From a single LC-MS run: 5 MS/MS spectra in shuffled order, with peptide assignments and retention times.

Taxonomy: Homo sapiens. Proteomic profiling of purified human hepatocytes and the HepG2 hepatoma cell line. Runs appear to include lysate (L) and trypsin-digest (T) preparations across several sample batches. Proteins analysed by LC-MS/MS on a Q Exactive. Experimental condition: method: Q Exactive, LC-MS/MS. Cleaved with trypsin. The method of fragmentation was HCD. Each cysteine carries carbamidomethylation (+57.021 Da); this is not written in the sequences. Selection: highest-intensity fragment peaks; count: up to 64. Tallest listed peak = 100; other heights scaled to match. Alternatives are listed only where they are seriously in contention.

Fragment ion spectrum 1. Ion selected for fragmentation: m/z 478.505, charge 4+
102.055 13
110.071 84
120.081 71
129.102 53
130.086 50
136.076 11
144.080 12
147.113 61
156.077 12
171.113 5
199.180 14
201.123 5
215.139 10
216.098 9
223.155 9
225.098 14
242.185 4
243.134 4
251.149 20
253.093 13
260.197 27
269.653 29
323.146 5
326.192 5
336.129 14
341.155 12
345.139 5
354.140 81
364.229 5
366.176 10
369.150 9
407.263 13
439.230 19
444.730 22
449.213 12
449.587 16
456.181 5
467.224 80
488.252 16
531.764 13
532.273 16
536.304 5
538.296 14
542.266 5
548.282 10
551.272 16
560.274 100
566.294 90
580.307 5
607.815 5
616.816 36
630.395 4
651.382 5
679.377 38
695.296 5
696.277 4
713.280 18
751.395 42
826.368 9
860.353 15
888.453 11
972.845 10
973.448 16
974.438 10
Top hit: TDHLVLLGSSHSQEFLK
Certainty: near certain, 99%
Matched peaks: 102.06 = imm(E), 110.07 = imm(H), 120.08 = imm(F), 129.10 = y_1-18, 130.09 = y_1-17, 147.11 = y_1, 171.11 = int(LG), 216.10 = int(SQ), 223.16 = int(HL-28), 225.10 = int(SH), 242.19 = y_2-18, 251.15 = int(HL), 253.09 = int(DH), 260.20 = y_2, 336.13 = b_3-18, 345.14 = int(SQE), 354.14 = b_3, 366.18 = int(DHL), 369.15 = int(GSSH), 407.26 = y_3, 439.23 = a_4, 444.73 = y_7^2+, 449.21 = b_4-18, 467.22 = b_4, 488.25 = y_8^2+, 531.76 = y_9^2+, 536.30 = y_4, 538.30 = a_5, 548.28 = b_5-18, 551.27 = b_15^3+, 560.27 = y_10^2+, 566.29 = b_5, 607.82 = y_11-18^2+, 616.82 = y_11^2+, 651.38 = a_6, 679.38 = b_6, 751.40 = y_6, 888.45 = y_7
tR = 81.5 min

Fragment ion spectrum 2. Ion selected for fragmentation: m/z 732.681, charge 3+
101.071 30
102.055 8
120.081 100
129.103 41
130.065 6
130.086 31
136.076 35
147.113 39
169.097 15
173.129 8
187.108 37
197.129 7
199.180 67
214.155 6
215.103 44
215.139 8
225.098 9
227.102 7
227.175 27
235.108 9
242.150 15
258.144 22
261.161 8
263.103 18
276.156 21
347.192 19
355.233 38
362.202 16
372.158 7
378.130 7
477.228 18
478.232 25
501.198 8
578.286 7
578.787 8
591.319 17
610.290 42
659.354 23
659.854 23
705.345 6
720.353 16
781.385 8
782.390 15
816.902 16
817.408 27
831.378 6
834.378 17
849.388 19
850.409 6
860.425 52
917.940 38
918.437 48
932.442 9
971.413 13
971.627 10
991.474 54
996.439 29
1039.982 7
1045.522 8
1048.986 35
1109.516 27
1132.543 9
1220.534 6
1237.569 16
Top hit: VDFDSAEDTRLIELDDSQK
Certainty: near certain, 99%
Matched peaks: 101.07 = imm(Q), 102.06 = imm(E), 120.08 = imm(F), 129.10 = y_1-18, 130.09 = y_1-17, 147.11 = y_1, 187.11 = a_2, 215.10 = b_2, 235.11 = int(DF-28), 258.14 = y_2-17, 263.10 = int(DF), 362.20 = y_3, 378.13 = int(DFD), 477.23 = y_4, 659.35 = y_11^2+, 659.85 = y_11^2+ isotope, 705.35 = y_6, 781.39 = y_13^2+, 816.90 = y_14^2+, 817.41 = y_14^2+ isotope, 834.38 = y_7, 860.43 = y_15^2+, 917.94 = y_16^2+, 918.44 = y_16^2+ isotope, 991.47 = y_17^2+, 1039.98 = y_18-18^2+, 1048.99 = y_18^2+
Likely co-fragmented peptide: LIQLM[Oxidation]EEIMAEK (2+), giving 227.18 = b_2, 276.16 = y_2, 347.19 = y_3, 355.23 = b_3, 478.23 = y_4, 591.32 = y_5, 996.44 = y_8, 1109.52 = y_9
tR = 110.7 min

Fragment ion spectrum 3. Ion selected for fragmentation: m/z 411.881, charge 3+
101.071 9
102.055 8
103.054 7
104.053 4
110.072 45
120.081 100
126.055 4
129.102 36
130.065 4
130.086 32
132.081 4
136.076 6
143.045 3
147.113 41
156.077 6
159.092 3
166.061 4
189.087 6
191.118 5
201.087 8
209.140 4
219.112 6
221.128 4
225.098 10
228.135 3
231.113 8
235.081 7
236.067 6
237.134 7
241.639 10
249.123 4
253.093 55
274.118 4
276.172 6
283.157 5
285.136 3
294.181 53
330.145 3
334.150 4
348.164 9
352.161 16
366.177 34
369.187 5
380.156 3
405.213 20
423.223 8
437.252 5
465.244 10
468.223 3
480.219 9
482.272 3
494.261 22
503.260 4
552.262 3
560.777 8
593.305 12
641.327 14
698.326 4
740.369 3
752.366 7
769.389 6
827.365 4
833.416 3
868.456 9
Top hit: LDHVQFAEFK
Certainty: near certain, 99%
Matched peaks: 101.07 = imm(Q), 102.06 = imm(E), 110.07 = imm(H), 120.08 = imm(F), 129.10 = y_1-18, 130.09 = y_1-17, 147.11 = y_1, 191.12 = int(FA-28), 201.09 = int(AE), 209.14 = int(HV-28), 219.11 = int(FA), 225.10 = int(DH-28), 228.14 = int(VQ), 237.13 = int(HV), 253.09 = int(DH), 276.17 = y_2-18, 294.18 = y_2, 348.16 = b_3-18, 352.16 = int(DHV), 366.18 = b_3, 405.21 = y_3-18, 423.22 = y_3, 437.25 = a_4, 465.24 = b_4, 480.22 = int(DHVQ), 494.26 = y_4, 503.26 = y_8^2+, 552.26 = y_9-17^2+, 560.78 = y_9^2+, 593.31 = b_5, 641.33 = y_5, 740.37 = b_6, 752.37 = y_6-17, 769.39 = y_6, 868.46 = y_7
tR = 60.8 min

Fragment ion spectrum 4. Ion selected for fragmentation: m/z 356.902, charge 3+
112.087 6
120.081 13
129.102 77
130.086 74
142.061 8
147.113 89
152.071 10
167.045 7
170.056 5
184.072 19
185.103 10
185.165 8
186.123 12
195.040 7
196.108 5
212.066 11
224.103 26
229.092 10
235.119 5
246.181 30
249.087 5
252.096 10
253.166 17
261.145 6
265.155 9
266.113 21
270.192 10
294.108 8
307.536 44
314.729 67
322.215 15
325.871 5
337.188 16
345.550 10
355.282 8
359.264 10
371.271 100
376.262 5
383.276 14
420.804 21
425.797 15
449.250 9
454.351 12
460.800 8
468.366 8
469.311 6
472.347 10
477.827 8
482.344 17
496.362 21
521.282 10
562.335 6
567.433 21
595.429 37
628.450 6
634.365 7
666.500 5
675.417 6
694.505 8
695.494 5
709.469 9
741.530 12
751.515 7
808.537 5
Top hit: NNVIRLLVK
Certainty: near certain, 99%
Matched peaks: 112.09 = imm(R-17), 129.10 = y_1-18, 130.09 = y_1-17, 147.11 = y_1, 212.07 = b_2-17, 229.09 = b_2, 246.18 = y_2, 270.19 = int(IR), 314.73 = y_5^2+, 359.26 = y_3, 371.27 = y_6^2+, 383.28 = int(IRL), 420.80 = y_7^2+, 469.31 = y_8-17^2+, 472.35 = y_4, 477.83 = y_8^2+, 482.34 = int(VIRL), 496.36 = int(IRLL), 628.45 = y_5, 741.53 = y_6
tR = 63.4 min

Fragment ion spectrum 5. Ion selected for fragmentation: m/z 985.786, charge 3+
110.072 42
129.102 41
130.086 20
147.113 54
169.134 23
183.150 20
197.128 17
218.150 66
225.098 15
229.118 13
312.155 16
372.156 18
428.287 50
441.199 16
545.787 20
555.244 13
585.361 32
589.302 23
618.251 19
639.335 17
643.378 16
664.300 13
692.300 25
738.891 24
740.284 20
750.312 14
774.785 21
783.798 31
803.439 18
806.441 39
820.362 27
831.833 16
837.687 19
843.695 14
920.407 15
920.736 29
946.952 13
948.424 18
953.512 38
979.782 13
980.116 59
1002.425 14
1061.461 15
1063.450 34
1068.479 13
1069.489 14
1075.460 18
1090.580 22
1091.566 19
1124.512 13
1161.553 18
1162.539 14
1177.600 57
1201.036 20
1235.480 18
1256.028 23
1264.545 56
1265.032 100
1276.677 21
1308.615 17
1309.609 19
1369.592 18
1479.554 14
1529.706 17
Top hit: PVDENHQQDGDEDSLVSHFYTNPIAK
Certainty: near certain, 99%
Matched peaks: 110.07 = imm(H), 129.10 = y_1-18, 130.09 = y_1-17, 147.11 = y_1, 169.13 = a_2, 197.13 = b_2, 218.15 = y_2, 225.10 = int(SH), 312.16 = b_3, 428.29 = y_4, 441.20 = b_4, 545.79 = y_9^2+, 555.24 = b_5, 589.30 = y_10^2+, 618.25 = b_11^2+, 643.38 = y_6, 692.30 = b_6, 738.89 = y_13^2+, 740.28 = b_13^2+, 774.79 = b_14-18^2+, 783.80 = b_14^2+, 806.44 = y_7, 820.36 = b_7, 831.83 = b_15-17^2+, 920.41 = y_24^3+, 920.74 = y_24^3+ isotope, 946.95 = y_17^2+, 948.42 = b_8, 953.51 = y_8, 979.78 = p-18^3+, 980.12 = p-17^3+, 1063.45 = b_9, 1068.48 = y_19^2+, 1075.46 = b_19^2+, 1090.58 = y_9, 1177.60 = y_10, 1201.04 = y_21^2+, 1235.48 = b_11, 1256.03 = b_22-17^2+, 1264.55 = b_22^2+, 1276.68 = y_11, 1369.59 = b_24^2+, 1479.55 = b_13
tR = 106.5 min